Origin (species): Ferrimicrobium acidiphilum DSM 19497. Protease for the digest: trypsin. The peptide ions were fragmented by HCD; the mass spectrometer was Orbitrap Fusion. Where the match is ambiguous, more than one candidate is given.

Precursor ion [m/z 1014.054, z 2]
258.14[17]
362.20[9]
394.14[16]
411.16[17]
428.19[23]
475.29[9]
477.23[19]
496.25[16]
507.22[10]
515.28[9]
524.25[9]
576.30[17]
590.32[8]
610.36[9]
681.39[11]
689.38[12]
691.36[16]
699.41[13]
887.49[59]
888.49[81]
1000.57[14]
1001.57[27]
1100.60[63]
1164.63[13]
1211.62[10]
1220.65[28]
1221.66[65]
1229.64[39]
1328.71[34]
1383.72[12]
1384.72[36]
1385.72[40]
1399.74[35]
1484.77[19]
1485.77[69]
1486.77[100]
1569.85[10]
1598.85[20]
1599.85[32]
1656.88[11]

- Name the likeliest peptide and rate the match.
  1. TGVLSGLAVEPSQVIVTN(deam)GGK (probable)

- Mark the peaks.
  258.14 b3, 477.23 y5, 515.28 b6, 576.30 y6, 610.36 b7-H2O, 681.39 b8-H2O, 689.38 y7, 691.36 y14-H2O(2+), 699.41 b8, 1100.60 y11, 1211.62 y12-H2O, 1221.66 b13-H2O, 1229.64 y12, 1328.71 y13, 1399.74 y14, 1569.85 y16, 1656.88 y17

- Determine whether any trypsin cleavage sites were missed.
  Zero missed sites.

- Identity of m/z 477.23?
  What appears at m/z 477.23 is y5, namely the last 5 residues (TNGGK), charge 1+.

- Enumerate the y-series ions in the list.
  y5, y6, y7, y11, y12, y13, y14, y16 and y17.

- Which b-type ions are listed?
  b3, b6 and b8.